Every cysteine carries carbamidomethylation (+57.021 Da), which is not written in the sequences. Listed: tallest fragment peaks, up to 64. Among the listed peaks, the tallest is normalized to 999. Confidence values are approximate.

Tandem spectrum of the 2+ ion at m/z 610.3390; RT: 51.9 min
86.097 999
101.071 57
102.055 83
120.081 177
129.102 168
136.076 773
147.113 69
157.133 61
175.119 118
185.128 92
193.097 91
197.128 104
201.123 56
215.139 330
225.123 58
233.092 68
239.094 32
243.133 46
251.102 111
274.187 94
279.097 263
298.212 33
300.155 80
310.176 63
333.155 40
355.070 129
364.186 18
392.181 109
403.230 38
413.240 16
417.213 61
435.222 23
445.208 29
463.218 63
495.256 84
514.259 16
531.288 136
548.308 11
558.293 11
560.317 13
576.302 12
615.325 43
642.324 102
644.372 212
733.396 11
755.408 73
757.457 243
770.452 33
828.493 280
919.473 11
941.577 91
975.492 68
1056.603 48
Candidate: YDIALIQEVR
Confidence: 99%
Next best: none found
Monoisotopic mass: 1218.6608 Da; Precursor error: +2.1 ppm; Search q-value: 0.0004; Order taken from the database: none
Ion assignments:
mz,ion
175.12,y1
274.19,y2
403.23,y3
531.29,y4
644.37,y5
757.46,y6
828.49,y7
941.58,y8
1056.60,y9
279.10,b2
392.18,b3
463.22,b4
576.30,b5
514.26,y4-NH3
445.21,b4-H2O
558.29,b5-H2O
251.10,a2
364.19,a3
435.22,a4
548.31,a5
157.13,IA-CO internal
185.13,IA internal
298.21,IAL internal
300.16,DIA internal
413.24,DIAL internal
86.10,imm. L/I
101.07,imm. Q
102.06,imm. E
136.08,imm. Y

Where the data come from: In terms of species, the sample is from Capra hircus. Conditions of this sample: material: rumen fluid. The digestion used trypsin. Acquisition instrument: Q Exactive HF.